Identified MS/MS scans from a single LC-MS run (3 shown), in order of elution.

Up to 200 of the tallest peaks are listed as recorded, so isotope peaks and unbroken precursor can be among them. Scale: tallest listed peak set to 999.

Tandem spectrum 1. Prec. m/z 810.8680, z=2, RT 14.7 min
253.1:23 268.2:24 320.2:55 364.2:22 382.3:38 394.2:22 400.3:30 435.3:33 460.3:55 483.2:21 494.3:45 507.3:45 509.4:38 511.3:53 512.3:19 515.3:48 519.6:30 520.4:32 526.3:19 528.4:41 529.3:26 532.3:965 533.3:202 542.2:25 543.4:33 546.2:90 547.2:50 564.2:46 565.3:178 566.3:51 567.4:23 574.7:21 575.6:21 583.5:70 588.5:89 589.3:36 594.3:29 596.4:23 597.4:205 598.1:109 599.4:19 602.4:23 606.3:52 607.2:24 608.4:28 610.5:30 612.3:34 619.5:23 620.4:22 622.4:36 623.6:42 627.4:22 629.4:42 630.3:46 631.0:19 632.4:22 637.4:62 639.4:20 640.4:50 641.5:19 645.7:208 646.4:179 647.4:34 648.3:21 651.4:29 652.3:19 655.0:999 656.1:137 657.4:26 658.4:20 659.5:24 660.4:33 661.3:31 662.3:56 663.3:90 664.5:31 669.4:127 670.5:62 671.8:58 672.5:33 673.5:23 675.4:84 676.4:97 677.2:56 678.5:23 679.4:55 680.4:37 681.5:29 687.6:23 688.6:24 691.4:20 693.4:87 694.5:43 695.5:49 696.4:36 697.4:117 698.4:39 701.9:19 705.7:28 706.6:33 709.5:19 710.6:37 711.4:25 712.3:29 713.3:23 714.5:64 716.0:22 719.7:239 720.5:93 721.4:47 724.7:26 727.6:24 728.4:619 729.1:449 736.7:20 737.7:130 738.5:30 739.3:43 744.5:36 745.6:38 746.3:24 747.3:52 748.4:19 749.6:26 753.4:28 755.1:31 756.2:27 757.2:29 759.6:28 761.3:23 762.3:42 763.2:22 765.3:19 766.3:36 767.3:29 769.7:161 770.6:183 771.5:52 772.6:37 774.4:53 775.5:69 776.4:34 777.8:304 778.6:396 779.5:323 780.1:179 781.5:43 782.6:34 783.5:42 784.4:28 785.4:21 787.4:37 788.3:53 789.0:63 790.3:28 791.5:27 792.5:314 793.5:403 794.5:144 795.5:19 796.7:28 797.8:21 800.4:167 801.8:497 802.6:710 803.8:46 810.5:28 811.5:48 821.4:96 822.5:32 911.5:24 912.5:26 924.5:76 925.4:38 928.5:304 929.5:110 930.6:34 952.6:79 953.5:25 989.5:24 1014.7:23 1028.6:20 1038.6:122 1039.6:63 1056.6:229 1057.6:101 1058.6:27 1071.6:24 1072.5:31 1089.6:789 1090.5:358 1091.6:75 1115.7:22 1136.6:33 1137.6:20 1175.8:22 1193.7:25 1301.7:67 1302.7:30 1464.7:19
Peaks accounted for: b2+ at 320.2; b3-NH3+ at 400.3; b4-NH3+ at 515.3; b4+ at 532.3; b4+ M+1 at 533.3; y4+ at 565.3; y4+ M+1 at 566.3; b9++ at 597.4; b10++ at 655.0; b5+ at 669.4; b5+ M+1 at 670.5; y5-H2O+ at 675.4; y5-NH3+ at 676.4; y5-NH3+ M+1 at 677.2; y5+ at 693.4; y5+ M+1 at 694.5; b11++ at 728.4; b6+ at 800.4; prec-H2O++ at 801.8; y6+ at 821.4; y6+ M+1 at 822.5; b7-NH3+ at 911.5; b7+ at 928.5; b7+ M+1 at 929.5; b8-H2O+ at 1038.6; b8+ at 1056.6; b8+ M+1 at 1057.6; y8-NH3+ at 1072.5; y8+ at 1089.6; y8+ M+1 at 1090.5; b9+ at 1193.7
Best hit: RYPDHMKQHDFF (prob. 99%)
Modified residues: none
Calculated monoisotopic mass: 1619.7303 Da
Error: -5.5 ppm
Measured neutral mass: 1619.721 Da
Specificity: one end was not made by the enzyme
Order not fixed by the main ion series: R1-Y2, P3-D4

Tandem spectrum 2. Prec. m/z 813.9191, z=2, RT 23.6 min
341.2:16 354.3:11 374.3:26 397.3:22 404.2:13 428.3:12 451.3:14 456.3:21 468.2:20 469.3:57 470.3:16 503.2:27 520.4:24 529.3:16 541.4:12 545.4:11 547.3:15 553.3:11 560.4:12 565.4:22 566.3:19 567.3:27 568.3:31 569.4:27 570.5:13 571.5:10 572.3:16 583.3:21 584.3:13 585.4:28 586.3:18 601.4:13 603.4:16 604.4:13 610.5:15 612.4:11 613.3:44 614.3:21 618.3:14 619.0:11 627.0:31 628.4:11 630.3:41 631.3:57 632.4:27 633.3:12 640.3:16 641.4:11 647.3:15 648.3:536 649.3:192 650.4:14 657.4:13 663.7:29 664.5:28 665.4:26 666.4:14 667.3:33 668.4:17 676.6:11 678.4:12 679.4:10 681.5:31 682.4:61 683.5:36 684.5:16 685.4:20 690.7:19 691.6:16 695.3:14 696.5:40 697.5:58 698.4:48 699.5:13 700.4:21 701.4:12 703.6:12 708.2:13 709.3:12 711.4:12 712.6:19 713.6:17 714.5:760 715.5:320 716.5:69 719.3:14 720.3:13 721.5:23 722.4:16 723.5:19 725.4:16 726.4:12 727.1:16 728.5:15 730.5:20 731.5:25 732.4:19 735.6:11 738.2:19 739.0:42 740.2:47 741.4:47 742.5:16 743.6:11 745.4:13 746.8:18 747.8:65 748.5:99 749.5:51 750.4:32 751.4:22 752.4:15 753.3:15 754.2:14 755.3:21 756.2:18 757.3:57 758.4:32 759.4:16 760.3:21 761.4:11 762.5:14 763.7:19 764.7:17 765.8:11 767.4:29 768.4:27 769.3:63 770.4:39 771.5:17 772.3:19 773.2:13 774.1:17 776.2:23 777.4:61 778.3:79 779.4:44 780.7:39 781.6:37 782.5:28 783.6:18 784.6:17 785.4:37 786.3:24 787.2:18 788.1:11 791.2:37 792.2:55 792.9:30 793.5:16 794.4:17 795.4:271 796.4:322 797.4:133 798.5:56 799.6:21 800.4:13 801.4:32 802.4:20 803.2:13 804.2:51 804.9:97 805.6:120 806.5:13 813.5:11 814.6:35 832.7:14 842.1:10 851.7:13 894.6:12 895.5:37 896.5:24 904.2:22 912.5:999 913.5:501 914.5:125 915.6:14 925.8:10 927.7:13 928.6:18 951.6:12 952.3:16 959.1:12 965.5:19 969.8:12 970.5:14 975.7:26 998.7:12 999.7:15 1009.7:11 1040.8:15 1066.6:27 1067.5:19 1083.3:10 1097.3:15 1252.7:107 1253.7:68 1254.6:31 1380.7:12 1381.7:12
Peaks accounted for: y3+ at 374.3; b4+ at 456.3; y6-H2O+ at 696.5; y6-NH3+ at 697.5; y6+ at 714.5; y6+ M+1 at 715.5; b8-NH3+ at 895.5; b8-NH3+ M+1 at 896.5; b8+ at 912.5; b8+ M+1 at 913.5; b10+ at 1066.6; b10+ M+1 at 1067.5; b11+ at 1252.7; b11+ M+1 at 1253.7
Best hit: IADRLNNDPGWKNL as its M+1 isotope (prob. 99%)
Modified residues: none
Calculated monoisotopic mass: 1624.8322 Da
Measured neutral mass: 1625.824 Da (M+1 peak)
Order not fixed by the main ion series: I1-R4, L5-D8, P9-G10, K12-L14

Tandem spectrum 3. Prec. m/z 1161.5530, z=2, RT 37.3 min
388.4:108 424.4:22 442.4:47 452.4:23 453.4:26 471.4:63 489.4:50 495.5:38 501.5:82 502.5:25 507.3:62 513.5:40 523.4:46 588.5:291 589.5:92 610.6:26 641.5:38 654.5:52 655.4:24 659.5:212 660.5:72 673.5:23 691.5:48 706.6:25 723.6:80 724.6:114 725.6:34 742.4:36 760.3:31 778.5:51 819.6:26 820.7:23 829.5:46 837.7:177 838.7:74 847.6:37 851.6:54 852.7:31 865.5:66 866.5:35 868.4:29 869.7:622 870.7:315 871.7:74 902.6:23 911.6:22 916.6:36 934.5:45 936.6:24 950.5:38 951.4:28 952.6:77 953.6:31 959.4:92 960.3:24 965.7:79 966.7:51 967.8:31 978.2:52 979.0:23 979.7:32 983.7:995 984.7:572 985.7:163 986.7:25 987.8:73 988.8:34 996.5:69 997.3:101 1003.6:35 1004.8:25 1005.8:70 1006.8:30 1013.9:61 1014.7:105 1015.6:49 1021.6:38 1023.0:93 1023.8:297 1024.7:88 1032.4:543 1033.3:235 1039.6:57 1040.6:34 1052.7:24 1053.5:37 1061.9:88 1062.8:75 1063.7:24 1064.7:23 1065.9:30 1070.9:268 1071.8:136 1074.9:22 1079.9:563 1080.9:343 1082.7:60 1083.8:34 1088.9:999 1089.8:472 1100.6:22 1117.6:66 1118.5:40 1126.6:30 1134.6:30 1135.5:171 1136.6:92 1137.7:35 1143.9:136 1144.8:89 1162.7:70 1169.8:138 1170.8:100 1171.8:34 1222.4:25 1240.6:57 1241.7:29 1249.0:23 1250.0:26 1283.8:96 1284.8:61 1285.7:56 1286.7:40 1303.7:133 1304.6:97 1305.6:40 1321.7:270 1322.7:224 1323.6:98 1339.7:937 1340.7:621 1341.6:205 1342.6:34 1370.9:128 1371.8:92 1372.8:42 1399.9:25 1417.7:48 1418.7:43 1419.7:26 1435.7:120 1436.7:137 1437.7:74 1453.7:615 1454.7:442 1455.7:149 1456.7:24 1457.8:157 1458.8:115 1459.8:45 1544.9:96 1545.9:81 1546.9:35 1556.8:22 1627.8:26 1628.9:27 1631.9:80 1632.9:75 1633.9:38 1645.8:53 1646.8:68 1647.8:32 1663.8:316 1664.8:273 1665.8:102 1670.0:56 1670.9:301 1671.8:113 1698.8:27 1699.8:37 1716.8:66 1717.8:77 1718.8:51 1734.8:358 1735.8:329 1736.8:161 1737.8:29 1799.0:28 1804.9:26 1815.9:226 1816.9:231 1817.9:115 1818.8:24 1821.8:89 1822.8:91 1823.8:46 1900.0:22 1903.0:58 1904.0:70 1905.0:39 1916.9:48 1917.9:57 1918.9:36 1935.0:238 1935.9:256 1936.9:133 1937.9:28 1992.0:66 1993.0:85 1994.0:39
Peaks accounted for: y4+ at 388.4; b6-H2O+ at 489.4; y5+ at 501.5; y5+ M+1 at 502.5; b6+ at 507.3; y6+ at 588.5; y6+ M+1 at 589.5; y7+ at 659.5; y7+ M+1 at 660.5; b8+ at 691.5; b9-H2O+ at 760.3; b9+ at 778.5; y9-H2O+ at 851.6; b10+ at 865.5; b10+ M+1 at 866.5; y9+ at 869.7; y9+ M+1 at 870.7; b11-H2O+ at 934.5; b11+ at 952.6; b11+ M+1 at 953.6; y10-H2O+ at 965.7; y10+ at 983.7; y10+ M+1 at 984.7; b12+ at 1039.6; b12+ M+1 at 1040.6; y11+ at 1082.7; y11+ M+1 at 1083.8; b13-H2O+ at 1135.5; y12+ at 1169.8; y12+ M+1 at 1170.8; b14+ at 1240.6; b14+ M+1 at 1241.7; y13+ at 1283.8; y13+ M+1 at 1284.8; b15-H2O+ at 1321.7; b15+ at 1339.7; b15+ M+1 at 1340.7; y14+ at 1370.9; y14+ M+1 at 1371.8; b16-H2O+ at 1435.7; b16-NH3+ at 1436.7; b16-NH3+ M+1 at 1437.7; b16+ at 1453.7; b16+ M+1 at 1454.7; y15+ at 1457.8; y15+ M+1 at 1458.8; y16+ at 1544.9; y16+ M+1 at 1545.9; y17+ at 1631.9; y17+ M+1 at 1632.9; b18-H2O+ at 1645.8; b18-NH3+ at 1646.8; b18-NH3+ M+1 at 1647.8; b18+ at 1663.8; b18+ M+1 at 1664.8; b19-H2O+ at 1716.8; b19-NH3+ at 1717.8; b19-NH3+ M+1 at 1718.8; b19+ at 1734.8; b19+ M+1 at 1735.8; y19-NH3+ at 1799.0; b20-NH3+ at 1804.9; y19+ at 1815.9; y19+ M+1 at 1816.9; b20+ at 1821.8; b20+ M+1 at 1822.8; y20+ at 1903.0; y20+ M+1 at 1904.0; b21-H2O+ at 1916.9; b21+ at 1935.0; b21+ M+1 at 1935.9; b22+ at 1992.0; b22+ M+1 at 1993.0
Best hit: TSSGSSPSSSSSNSVNPIASLGALQ (prob. 99%)
Modified residues: none
Calculated monoisotopic mass: 2321.0983 Da
Error: -2.9 ppm
Measured neutral mass: 2321.091 Da
Specificity: one end was not made by the enzyme
Order not fixed by the main ion series: T1-S5, P7-S8, P17-I18, A23-Q25

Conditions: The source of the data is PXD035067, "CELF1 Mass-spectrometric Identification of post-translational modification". Source organism: Homo sapiens. The study asks how phosphorylation controls the stability of the RNA-binding protein CELF1 during epithelial-to-mesenchymal transition of breast epithelial cells. GFP-tagged CELF1 was expressed in MCF-10A cells treated with TGF-beta and the proteasome inhibitor MG-132, pulled down with GFP-trap, gel-purified and digested separately with trypsin or chymotrypsin to map post-translational modification sites. Conditions of this sample: strain: MCF-10A; material: cells, GFP-CELF1 immunoprecipitate gel band; genotype: overexpression of GFP-tagged wild-type CELF1; extract: chymotrypsin digest. The peptides result from digestion with chymotrypsin. Measured on Orbitrap Fusion Lumos (CID). Fragment m/z values are accurate only to about 0.5.